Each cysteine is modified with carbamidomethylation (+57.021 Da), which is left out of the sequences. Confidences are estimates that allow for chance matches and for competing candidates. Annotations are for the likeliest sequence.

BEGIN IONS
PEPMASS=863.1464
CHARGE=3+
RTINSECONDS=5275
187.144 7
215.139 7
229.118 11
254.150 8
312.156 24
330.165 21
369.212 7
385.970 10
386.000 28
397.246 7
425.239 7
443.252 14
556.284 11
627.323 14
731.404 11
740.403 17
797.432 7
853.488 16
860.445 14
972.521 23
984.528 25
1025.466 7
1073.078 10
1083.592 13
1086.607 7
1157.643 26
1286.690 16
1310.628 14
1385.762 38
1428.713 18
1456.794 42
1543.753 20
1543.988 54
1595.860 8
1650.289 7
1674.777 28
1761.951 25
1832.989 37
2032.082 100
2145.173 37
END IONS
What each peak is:
- int(TI-CO), 187.144
- int(TI), 215.139
- b2+, 229.118
- b3-H2O+, 312.156
- b3+, 330.165
- b4-H2O+, 425.239
- b4+, 443.252
- y6+, 731.404
- y14++, 797.432
- y7+, 860.445
- y18-NH3++, 972.521
- y20++, 1073.078
- y9+, 1086.607
- y10+, 1157.643
- y11+, 1286.690
- y12+, 1385.762
- y13+, 1456.794
- y16+, 1761.951
- y17+, 1832.989
- y19+, 2032.082
- y20+, 2145.173
Candidates:
  LDTIIAQAPAHAVEALLEAVKEER - very strong, 99%
Calculated mass: 2586.4017 Da
Precursor error: +6.0 ppm
Bonds covered: 14 of 23
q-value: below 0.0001
Observed mass: 2586.417 Da
Residues the ladder does not order: L1-D2, A6-Q7, P9-A10, A19-R24
Apparently also in the isolation window: TALTVGVGTIMDSEEVMILATGHNK, 3+, precursor 863.10. Ions: y5+ 556.284, y6+ 627.323, y7+ 740.403, y8+ 853.488, y9+ 984.528, y10+ 1083.592, y13+ 1428.713, y15+ 1674.777

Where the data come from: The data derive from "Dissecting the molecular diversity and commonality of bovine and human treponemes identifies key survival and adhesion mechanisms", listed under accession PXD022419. The sample: organism: Treponema phagedenis; material: cell pellet. Proteins were subjected to digestion with trypsin. The instrument was Q Exactive.